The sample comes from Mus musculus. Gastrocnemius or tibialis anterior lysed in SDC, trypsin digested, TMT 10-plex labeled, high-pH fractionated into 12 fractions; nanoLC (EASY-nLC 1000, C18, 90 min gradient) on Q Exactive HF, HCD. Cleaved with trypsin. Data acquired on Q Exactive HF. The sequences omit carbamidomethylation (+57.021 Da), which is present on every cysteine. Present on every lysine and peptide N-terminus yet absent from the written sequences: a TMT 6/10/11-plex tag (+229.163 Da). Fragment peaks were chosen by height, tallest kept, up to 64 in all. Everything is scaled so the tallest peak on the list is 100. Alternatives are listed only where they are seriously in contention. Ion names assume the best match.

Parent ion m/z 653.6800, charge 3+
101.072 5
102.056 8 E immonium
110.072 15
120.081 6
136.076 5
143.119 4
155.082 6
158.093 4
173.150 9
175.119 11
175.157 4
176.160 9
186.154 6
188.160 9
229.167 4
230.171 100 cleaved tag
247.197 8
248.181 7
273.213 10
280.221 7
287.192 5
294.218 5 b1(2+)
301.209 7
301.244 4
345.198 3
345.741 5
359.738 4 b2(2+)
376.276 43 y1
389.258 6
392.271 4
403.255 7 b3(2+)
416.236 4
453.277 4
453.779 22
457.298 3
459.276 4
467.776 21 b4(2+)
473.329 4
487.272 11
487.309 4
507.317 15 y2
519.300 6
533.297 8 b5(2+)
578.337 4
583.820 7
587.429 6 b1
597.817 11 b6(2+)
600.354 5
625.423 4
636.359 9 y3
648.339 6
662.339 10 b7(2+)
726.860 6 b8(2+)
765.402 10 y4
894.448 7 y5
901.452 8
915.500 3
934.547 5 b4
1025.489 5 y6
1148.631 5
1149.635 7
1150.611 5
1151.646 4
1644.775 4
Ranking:
  KMSEMEEEMK (99%)
Monoisotopic mass: 1958.0131 Da
Share of listed intensity explained: 49%
Backbone bonds with an ion: 9 of 9
Neutral mass: 1958.018 Da